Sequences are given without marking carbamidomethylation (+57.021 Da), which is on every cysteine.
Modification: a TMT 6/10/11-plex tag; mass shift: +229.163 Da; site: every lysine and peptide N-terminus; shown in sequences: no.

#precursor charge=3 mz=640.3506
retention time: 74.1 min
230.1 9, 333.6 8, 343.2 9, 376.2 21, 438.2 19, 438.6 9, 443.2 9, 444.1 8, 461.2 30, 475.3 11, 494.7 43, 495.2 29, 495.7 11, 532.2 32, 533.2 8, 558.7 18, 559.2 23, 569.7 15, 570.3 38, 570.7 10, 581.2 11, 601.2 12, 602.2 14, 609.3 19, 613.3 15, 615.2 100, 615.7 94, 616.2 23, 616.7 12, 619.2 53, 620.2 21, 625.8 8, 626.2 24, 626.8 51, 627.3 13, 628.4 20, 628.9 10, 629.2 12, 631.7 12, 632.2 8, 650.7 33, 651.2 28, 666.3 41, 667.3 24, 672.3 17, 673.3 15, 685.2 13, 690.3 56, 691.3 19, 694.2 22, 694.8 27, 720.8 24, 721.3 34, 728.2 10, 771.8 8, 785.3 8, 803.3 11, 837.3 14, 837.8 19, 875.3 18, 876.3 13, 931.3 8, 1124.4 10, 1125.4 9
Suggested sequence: LCPQFLQLASANTAR
Est. probability: 99%
Modified residues: only the fixed ones | Chemical formula: C81[13C]4H140N23[15N]O24S | Calculated monoisotopic mass: 1918.0298 Da | Error: +0.1 ppm | Bond coverage: 10 of 14 | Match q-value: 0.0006 | Species: Homo sapiens | Order not shown by the fragments: C2-Q4, N12-T13, A14-R15
Fragment matches: 343.2 b1, 443.2 y4-H2O, 461.2 y4, 475.3 a2, 494.7 b6^2, 532.2 y5, 533.2 y5 iso1, 558.7 b7^2, 601.2 y6-H2O, 602.2 y6-NH3, 615.2 b8^2, 619.2 y6, 620.2 y6 iso1, 650.7 b9^2, 690.3 y7, 691.3 y7 iso1, 694.2 b10^2, 728.2 b4, 785.3 y8-H2O, 803.3 y8, 837.3 b13^2, 875.3 b5, 876.3 b5 iso1, 931.3 y9

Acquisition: Organisms in this study: Homo sapiens and Bos taurus. Experimental condition: strain: MM.1S; material: cells. Proteolysis: trypsin. Instrument: Orbitrap Fusion Lumos; fragmentation: CID. Low-resolution MS/MS; allow 0.5 m/z on fragment masses.